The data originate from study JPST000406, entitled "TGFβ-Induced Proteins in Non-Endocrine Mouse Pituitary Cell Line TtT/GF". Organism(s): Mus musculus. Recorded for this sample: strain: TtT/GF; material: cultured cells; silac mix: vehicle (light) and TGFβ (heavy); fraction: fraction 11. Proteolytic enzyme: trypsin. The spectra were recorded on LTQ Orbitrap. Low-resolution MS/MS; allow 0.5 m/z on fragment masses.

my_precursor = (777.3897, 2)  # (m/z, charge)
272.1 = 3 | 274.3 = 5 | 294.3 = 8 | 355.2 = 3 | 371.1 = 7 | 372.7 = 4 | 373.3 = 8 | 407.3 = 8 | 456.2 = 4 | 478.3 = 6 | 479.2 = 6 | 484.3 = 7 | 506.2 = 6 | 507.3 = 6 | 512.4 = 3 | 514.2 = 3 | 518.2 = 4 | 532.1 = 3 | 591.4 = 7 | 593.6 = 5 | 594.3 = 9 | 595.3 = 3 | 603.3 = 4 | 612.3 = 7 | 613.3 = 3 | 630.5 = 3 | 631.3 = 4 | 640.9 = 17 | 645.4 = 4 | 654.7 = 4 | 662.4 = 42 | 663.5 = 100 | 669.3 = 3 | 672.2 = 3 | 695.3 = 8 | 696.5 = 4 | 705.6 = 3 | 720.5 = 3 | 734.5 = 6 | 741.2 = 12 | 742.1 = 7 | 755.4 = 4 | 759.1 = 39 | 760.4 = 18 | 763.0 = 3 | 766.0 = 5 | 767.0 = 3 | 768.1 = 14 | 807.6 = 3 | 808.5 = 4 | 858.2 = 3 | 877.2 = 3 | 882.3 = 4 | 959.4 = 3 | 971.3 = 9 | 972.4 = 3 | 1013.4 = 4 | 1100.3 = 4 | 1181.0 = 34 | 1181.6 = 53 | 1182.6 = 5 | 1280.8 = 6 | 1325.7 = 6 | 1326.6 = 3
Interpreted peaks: [(669.3, "y6"), (1181.6, "y11"), (591.4, "y11²⁺"), (1280.8, "y12 +V"), (640.9, "y12²⁺"), (274.3, "b2 +LC[+57.0215]"), (373.3, "b3 +V"), (355.2, "b3-H2O"), (1182.6, "y11 isotope")]
Proposed peptide: LC[+57.0215]VPAMNVNDSVTK[+6.0201], probability 0.99
Chemical formula: C58[13C]6H110N18O22S2
Intensity explained: 18%
Bond coverage: 3 of 13
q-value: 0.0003
Neutral mass: 1552.765 Da